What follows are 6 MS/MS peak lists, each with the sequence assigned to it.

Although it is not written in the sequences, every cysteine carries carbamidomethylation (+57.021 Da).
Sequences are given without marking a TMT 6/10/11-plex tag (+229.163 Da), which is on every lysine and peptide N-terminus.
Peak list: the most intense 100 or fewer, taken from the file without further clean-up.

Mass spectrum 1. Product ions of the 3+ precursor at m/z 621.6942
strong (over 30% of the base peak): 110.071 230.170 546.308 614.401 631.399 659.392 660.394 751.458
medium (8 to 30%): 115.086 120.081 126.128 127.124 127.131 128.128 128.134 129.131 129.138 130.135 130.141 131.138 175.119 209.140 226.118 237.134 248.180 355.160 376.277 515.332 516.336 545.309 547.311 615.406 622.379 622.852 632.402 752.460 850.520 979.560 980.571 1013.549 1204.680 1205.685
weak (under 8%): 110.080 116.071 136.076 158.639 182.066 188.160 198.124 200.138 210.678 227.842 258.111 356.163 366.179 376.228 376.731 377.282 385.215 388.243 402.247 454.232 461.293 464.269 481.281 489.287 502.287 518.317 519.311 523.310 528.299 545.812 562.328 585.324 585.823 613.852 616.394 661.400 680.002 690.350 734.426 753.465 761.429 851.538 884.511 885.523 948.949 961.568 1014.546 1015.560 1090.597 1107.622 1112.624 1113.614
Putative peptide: GTTGLPQEVHVLNLR
Chance of being right: 99%
Formula: C79[13C]4H140N23[15N]O24; Precursor error: +1.7 ppm; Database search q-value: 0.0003; Taxon: Homo sapiens
Explained peaks:
immonium H 110.071
reporter 126.128
reporter 127.124
reporter 127.131
reporter 128.128
reporter 128.134
reporter 129.131
reporter 129.138
reporter 130.135
reporter 130.141
reporter 131.138
y1 175.119
int. PQ-CO 198.124
int. VH-CO 209.140
int. PQ 226.118
cleaved tag 230.170
int. VH 237.134
int. QE 258.111
int. PQE 355.160
int. PQE iso1 356.163
int. EVH 366.179
y6 2+ 376.228
y6 2+ iso1 376.731
y3-NH3 385.215
b2 388.243
y3 402.247
int. PQEV 454.232
a3 461.293
y8-H2O 2+ 481.281
b3 489.287
y4 515.332
y4 iso1 516.336
a4 518.317
b4-H2O 528.299
y9-H2O 2+ 545.309
y9-H2O 2+ iso1 545.812
b4 546.308
b4 iso1 547.311
y5 614.401
y5 iso1 615.406
a5 631.399
a5 iso1 632.402
b5 659.392
b5 iso1 660.394
b5 iso2 661.400
y6-NH3 734.426
y6 751.458
y6 iso1 752.460
y6 iso2 753.465
y7 850.520
b7 884.511
y8-H2O 961.568
y8 979.560
y8 iso1 980.571
b8 1013.549
b8 iso1 1014.546
y9-NH3 1090.597
y9 1107.622
b9 1112.624
y10 1204.680
y10 iso1 1205.685

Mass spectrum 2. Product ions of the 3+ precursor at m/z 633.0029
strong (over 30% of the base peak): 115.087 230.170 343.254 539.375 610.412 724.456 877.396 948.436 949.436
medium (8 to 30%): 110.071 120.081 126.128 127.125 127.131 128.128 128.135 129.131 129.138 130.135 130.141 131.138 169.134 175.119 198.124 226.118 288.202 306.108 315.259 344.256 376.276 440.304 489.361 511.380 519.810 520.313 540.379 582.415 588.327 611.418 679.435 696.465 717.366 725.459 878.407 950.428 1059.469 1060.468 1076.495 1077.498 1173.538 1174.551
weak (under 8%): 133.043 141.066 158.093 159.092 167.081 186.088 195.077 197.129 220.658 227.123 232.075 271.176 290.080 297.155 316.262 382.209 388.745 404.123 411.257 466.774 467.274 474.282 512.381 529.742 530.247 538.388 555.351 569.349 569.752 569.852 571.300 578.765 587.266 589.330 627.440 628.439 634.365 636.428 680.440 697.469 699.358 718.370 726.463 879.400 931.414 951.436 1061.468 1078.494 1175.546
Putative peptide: LPVANPQACENWLR
Chance of being right: 99%
Formula: C81[13C]4H134N23[15N]O23S; Precursor error: -0.5 ppm; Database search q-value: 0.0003; Taxon: Homo sapiens
Explained peaks:
reporter 126.128
reporter 127.125
reporter 127.131
reporter 128.128
reporter 128.135
reporter 129.131
reporter 129.138
reporter 130.135
reporter 130.141
reporter 131.138
immonium C(cam) 133.043
y1-NH3 158.093
immonium W 159.092
int. PV-CO 169.134
y1 175.119
int. AN 186.088
int. PV 197.129
int. PQ-CO 198.124
int. PQ 226.118
int. PQ iso1 227.123
cleaved tag 230.170
int. AC 232.075
y2-NH3 271.176
y2 288.202
int. CE 290.080
int. PQA 297.155
a1 315.259
a1 iso1 316.262
b1 343.254
b1 iso1 344.256
int. PVAN 382.209
int. CEN 404.123
b2 440.304
y3 474.282
a3 511.380
a3 iso1 512.381
y8-H2O 2+ 529.742
y8-H2O 2+ iso1 530.247
b3 539.375
b3 iso1 540.379
y4-NH3 571.300
y9-NH3 2+ 578.765
a4 582.415
y4 588.327
y4 iso1 589.330
b4 610.412
b4 iso1 611.418
a5 696.465
a5 iso1 697.469
y5-H2O 699.358
y5 717.366
y5 iso1 718.370
b5 724.456
b5 iso1 725.459
b5 iso2 726.463
y6 877.396
y6 iso1 878.407
y7-NH3 931.414
y7 948.436
y7 iso1 949.436
y8-NH3 1059.469
y8-NH3 iso1 1060.468
y8-NH3 iso2 1061.468
y8 1076.495
y8 iso1 1077.498
y8 iso2 1078.494
y9 1173.538
y9 iso1 1174.551
y9 iso2 1175.546

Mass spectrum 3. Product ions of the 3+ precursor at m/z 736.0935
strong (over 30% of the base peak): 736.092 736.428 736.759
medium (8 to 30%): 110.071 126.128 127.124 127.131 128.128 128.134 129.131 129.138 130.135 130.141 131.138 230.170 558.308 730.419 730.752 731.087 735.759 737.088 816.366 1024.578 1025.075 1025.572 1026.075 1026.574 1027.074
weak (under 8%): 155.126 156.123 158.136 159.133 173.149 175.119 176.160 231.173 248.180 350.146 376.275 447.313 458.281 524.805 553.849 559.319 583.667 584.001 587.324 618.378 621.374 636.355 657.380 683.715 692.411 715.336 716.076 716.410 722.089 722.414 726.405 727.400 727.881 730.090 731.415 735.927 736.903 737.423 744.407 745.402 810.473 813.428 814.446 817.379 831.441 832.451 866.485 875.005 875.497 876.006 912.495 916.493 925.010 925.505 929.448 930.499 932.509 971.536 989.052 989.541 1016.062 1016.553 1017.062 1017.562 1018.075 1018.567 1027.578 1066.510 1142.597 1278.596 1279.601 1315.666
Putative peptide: LDELRDEGKASSAK
Chance of being right: 99%
Formula: C86[13C]12H167N22[15N]3O31; Precursor error: +0.6 ppm; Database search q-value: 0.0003; Taxon: Homo sapiens
Explained peaks:
reporter 126.128
reporter 127.124
reporter 127.131
reporter 128.128
reporter 128.134
reporter 129.131
reporter 129.138
reporter 130.135
reporter 130.141
reporter 131.138
cleaved tag 230.170
cleaved tag iso1 231.173
y1 376.275
y2 447.313
b2 458.281
y7 2+ 553.849
a3 559.319
y12 3+ 583.667
y12 3+ iso1 584.001
b3 587.324
y8 2+ 618.378
y4 621.374
y5 692.411
prec-H2O 3+ 730.090
prec-NH3 3+ 730.419
prec-NH3 3+ iso1 730.752
prec-NH3 3+ iso2 731.087
prec-NH3 3+ iso3 731.415
prec 3+ 736.092
prec 3+ iso1 736.428
prec 3+ iso2 736.759
prec 3+ iso3 737.088
y11 2+ 810.473
y12-NH3 2+ 866.485
y12 2+ 875.005
y13 2+ 932.509
b6 971.536

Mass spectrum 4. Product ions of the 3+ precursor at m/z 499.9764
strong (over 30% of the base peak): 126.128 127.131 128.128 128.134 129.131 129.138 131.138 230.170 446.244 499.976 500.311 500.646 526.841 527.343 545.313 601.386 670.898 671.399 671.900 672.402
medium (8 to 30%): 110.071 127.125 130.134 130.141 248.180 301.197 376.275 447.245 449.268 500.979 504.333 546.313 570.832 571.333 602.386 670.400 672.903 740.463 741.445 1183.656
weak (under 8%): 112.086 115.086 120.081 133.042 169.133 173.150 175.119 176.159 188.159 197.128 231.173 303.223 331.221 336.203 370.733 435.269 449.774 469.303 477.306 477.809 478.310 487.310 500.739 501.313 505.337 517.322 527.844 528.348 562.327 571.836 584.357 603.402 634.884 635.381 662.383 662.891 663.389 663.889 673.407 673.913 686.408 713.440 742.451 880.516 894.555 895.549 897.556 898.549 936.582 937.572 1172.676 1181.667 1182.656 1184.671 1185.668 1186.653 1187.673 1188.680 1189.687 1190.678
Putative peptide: TDVPVRPQK
Chance of being right: 99%
Formula: C61[13C]8H118N16[15N]2O18; Precursor error: -0.5 ppm; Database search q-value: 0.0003; Taxon: Homo sapiens
Explained peaks:
immonium R-NH3 112.086
reporter 126.128
reporter 127.125
reporter 127.131
reporter 128.128
reporter 128.134
reporter 129.131
reporter 129.138
reporter 130.134
reporter 130.141
reporter 131.138
int. VP-CO 169.133
int. VP 197.128
cleaved tag 230.170
cleaved tag iso1 231.173
y3 2+ 301.197
a1 303.223
b1 331.221
y4-NH3 2+ 370.733
y1 376.275
b2 446.244
b2 iso1 447.245
b6 2+ 449.268
b6 2+ iso1 449.774
y6 2+ 477.306
y6 2+ iso1 477.809
y6 2+ iso2 478.310
y2-NH3 487.310
prec 3+ 499.976
prec 3+ iso1 500.311
prec 3+ iso2 500.646
prec 3+ iso3 500.979
y2 504.333
y2 iso1 505.337
a3 517.322
y7 2+ 526.841
y7 2+ iso1 527.343
y7 2+ iso2 527.844
y7 2+ iso3 528.348
b3 545.313
b3 iso1 546.313
y8 2+ 584.357
y3 601.386
y3 iso1 602.386
y4-NH3 740.463
b6-NH3 880.516
y6-NH3 936.582

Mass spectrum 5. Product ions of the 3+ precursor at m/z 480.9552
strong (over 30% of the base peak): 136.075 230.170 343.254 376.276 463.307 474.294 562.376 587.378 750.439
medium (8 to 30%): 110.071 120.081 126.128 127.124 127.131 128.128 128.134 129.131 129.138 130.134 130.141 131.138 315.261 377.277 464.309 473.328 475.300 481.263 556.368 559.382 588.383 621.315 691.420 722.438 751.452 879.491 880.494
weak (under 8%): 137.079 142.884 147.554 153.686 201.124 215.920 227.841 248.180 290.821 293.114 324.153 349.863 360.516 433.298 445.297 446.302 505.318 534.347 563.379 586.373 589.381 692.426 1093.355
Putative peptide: LMIYEVSK
Chance of being right: 99%
Formula: C61[13C]8H115N11[15N]2O17S; Precursor error: -1.8 ppm; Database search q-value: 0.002; Taxon: Homo sapiens
Explained peaks:
reporter 126.128
reporter 127.124
reporter 127.131
reporter 128.128
reporter 128.134
reporter 129.131
reporter 129.138
reporter 130.134
reporter 130.141
reporter 131.138
immonium Y 136.075
immonium Y iso1 137.079
cleaved tag 230.170
int. YE 293.114
a1 315.261
b1 343.254
y1 376.276
y1 iso1 377.277
y2-H2O 445.297
a2 446.302
y2 463.307
y2 iso1 464.309
b2 474.294
b2 iso1 475.300
a3 559.382
y3 562.376
y3 iso1 563.379
b3 587.378
b3 iso1 588.383
b3 iso2 589.381
y4 691.420
y4 iso1 692.426
b4 750.439
b5 879.491
b5 iso1 880.494

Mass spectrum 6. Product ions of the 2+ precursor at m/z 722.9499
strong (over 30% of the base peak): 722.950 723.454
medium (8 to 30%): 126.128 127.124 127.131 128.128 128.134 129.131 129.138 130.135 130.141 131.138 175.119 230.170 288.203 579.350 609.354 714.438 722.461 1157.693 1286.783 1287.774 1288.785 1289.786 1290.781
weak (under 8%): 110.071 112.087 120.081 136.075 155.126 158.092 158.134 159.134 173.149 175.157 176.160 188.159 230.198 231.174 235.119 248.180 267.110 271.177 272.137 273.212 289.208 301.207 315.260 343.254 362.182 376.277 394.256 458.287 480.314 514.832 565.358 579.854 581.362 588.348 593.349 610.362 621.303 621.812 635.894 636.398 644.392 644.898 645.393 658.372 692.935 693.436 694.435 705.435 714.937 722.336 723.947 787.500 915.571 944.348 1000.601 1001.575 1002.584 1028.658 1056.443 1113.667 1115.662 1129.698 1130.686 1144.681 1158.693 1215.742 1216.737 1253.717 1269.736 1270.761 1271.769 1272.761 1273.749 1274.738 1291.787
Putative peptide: AKEQLEIR
Chance of being right: 90%
Formula: C58[13C]8H115N15[15N]2O18; Precursor error: +2.6 ppm; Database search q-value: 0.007; Taxon: Homo sapiens
Explained peaks:
immonium R-NH3 112.087
reporter 126.128
reporter 127.124
reporter 127.131
reporter 128.128
reporter 128.134
reporter 129.131
reporter 129.138
reporter 130.135
reporter 130.141
reporter 131.138
y1-NH3 158.092
y1 175.119
cleaved tag 230.170
cleaved tag iso1 231.174
y2-NH3 271.177
a1 273.212
y2 288.203
y2 iso1 289.208
b1 301.207
b4 2+ 458.287
b5 2+ 514.832
b6 2+ 579.350
b6 2+ iso1 579.854
b7 2+ 635.894
b7 2+ iso1 636.398
prec-NH3 2+ 714.438
prec-NH3 2+ iso1 714.937
prec 2+ 722.950
prec 2+ iso1 723.454
b3 787.500
b4 915.571
b5 1028.658
a6 1129.698
y7 1144.681
b6 1157.693
b6 iso1 1158.693
b7 1270.761
b7 iso1 1271.769

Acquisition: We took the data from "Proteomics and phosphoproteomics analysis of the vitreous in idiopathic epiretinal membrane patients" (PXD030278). Sample species: Homo sapiens. The study characterizes the vitreous proteome and phosphoproteome of patients with idiopathic epiretinal membrane, compared with patients with idiopathic macular hole as controls, to find fibrosis-related biomarkers and therapeutic targets. Samples were TMT-labelled and pooled, with parallel reaction monitoring used for verification. Vitreous lysed with protease and phosphatase inhibitors, acetone-precipitated, trypsin-digested, TMT-labelled, high-pH RP fractionated into 9 fractions, IMAC phosphopeptide enrichment; nanoLC-MS/MS on Orbitrap Exploris 480 with FAIMS, DDA HCD. Sample details: material: vitreous humor. The digesting enzyme was trypsin. Instrument and fragmentation method: Orbitrap Exploris 480, HCD.